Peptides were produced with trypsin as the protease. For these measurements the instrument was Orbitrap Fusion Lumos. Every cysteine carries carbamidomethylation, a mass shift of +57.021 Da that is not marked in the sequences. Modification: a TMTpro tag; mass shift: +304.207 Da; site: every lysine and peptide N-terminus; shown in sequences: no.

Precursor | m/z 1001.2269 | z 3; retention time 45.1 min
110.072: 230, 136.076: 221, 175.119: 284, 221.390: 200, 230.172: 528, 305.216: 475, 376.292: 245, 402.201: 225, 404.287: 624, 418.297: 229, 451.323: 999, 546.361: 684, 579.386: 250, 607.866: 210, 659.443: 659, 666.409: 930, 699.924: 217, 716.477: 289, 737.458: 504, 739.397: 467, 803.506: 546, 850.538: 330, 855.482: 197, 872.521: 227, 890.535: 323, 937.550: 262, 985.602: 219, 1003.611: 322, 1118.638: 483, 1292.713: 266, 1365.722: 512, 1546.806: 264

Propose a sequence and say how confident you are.
1. LQLGSSLDSSNASVSSNLSLASQK, 90%

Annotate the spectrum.
451.323  y1
666.409  y3
546.361  b2
659.443  b3
803.506  b5
737.458  y4
1118.638  b8
305.216  whole tag
850.538  y5
890.535  b6
1003.611  b7
716.477  b4
1292.713  b10
1546.806  b13-H2O
937.550  y6
579.386  y2
418.297  b1
872.521  b6-H2O
402.201  internal SSNL
985.602  b7-H2O
855.482  y14(2+)